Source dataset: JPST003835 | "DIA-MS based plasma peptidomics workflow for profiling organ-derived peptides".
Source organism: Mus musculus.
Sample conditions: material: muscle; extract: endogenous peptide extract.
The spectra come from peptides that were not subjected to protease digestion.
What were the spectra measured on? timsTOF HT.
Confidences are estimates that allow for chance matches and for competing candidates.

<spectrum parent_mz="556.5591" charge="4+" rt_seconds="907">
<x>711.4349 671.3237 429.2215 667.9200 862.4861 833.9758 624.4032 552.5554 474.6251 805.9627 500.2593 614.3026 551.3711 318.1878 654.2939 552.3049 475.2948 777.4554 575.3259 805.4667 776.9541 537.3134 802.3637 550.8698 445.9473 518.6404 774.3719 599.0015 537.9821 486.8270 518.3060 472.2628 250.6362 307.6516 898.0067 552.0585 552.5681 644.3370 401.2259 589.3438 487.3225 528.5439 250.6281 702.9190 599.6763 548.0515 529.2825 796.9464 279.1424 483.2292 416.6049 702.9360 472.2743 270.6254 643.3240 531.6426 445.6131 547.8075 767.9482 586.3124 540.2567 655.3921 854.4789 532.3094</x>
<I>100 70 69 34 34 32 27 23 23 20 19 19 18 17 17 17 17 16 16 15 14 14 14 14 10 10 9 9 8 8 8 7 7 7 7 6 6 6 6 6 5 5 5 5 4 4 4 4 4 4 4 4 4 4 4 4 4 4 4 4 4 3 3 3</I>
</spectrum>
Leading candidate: RGSQAGGGMSSFKTRVKSRIL
Match confidence: 0.99
Other contenders: none in contention
PTMs: none
Formula: C93H163N33O28S
Monoisotopic mass: 2222.2066 Da
Matched intensity: 84%
Bonds covered: 9 of 20
Source protein: Seminal vesicle secretory protein 5 (Svs5, P30933)
Location: 101-121
Species: Mus musculus
Precursor neutral mass: 2222.207 Da
Matched peaks: 250.6362 b5^2+; 279.1424 b6^2+; 307.6516 b7^2+; 401.2259 a4; 416.6049 y10^3+; 429.2215 b4; 445.6131 y11^3+; 472.2628 a5; 474.6251 y12^3+; 483.2292 b5-NH3; 500.2593 b5; 518.3060 y13^3+; 518.6404 y13^3+ iso1; 537.3134 y14^3+; 540.2567 b6-NH3; 550.8698 y9^2+; 551.3711 y9^2+ iso1; 552.0585 parent-H2O^4+; 552.3049 parent-NH3^4+; 552.5554 parent-NH3^4+ iso1; 575.3259 y16^3+; 599.0015 y17^3+; 614.3026 b7; 624.4032 y10^2+; 643.3240 a8; 654.2939 b8-NH3; 667.9200 y11^2+; 671.3237 b8; 702.9190 y12-NH3^2+; 711.4349 y12^2+; 767.9482 y13-H2O^2+; 774.3719 a9; 776.9541 y13^2+; 777.4554 y13^2+ iso1; 796.9464 y14-NH3^2+; 802.3637 b9; 805.4667 y14^2+; 805.9627 y14^2+ iso1; 833.9758 y15^2+; 862.4861 y16^2+; 898.0067 y17^2+